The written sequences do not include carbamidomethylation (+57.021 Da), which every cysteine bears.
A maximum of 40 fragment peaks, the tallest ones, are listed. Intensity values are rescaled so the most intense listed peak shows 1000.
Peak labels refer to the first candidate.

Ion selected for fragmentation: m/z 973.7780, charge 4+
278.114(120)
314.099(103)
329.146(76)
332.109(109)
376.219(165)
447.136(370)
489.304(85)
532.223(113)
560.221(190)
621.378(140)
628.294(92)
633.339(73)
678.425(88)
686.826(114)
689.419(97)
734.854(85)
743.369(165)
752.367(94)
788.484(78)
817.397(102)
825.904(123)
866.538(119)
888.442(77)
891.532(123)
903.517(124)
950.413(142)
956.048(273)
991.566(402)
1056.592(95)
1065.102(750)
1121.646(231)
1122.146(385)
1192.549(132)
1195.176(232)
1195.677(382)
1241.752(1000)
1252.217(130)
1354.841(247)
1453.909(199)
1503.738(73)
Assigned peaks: 376.219: y3 | 489.304: y4 | 689.419: y6 | 788.484: y7 | 903.517: y8 | 1241.752: y11 | 621.378: y11++ | 1354.841: y12 | 1453.909: y13 | 891.532: y16++ | 956.048: y17++ | 991.566: y18++ | 1065.102: y19++ | 1121.646: y20++ | 1195.176: y21++ | 332.109: b3 | 447.136: b4 | 560.221: b5 | 950.413: b8 | 1192.549: b10 | 1503.738: b13 | 752.367: b13++ | 825.904: b14++ | 1056.592: y19-NH3++ | 314.099: b3-H2O | 686.826: b12-H2O++ | 743.369: b13-H2O++ | 817.397: b14-NH3++ | 532.223: a5 | 278.114: int. YN | 329.146: int. NDV | 1122.146: y20++ M+1 | 1195.677: y21++ M+1
Match: DSEDIYNLKNPTLFIFAENDVVIPLKDVSLLTQK (prob. 0.99)
Modified residues: none; Molecular formula: C178H283N41O56; Protein: Carboxymethylenebutenolidase homolog (CMBL, Q96DG6); Position in protein: 160-193; Protein's organism: Homo sapiens; Order not fixed by the main ion series: D1-E3, Y6-L8, K9-N10, P11-L13, N19-V21, P24-K26, S29-L30, T32-K34

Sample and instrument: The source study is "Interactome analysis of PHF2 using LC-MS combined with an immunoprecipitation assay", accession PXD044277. This one is from Homo sapiens. HepG2 cells transfected with Flag/SBP-PHF2; anti-Flag or streptavidin affinity pull-down; SDS-PAGE, in-gel reduction, alkylation and trypsin digestion; nanoLC (Easy nLC-1000) Q Exactive, data-dependent top-20 MS/MS, 70 min gradient. Recorded for this sample: strain: HepG2; material: cells; genotype: overexpression of Flag/SBP-tagged PHF2; extract: anti-Flag affinity pull-down; treatment: bait: Flag/SBP-PHF2. Proteolytic enzyme: trypsin. Mass spectrometer: Q Exactive. Fragmentation method: HCD.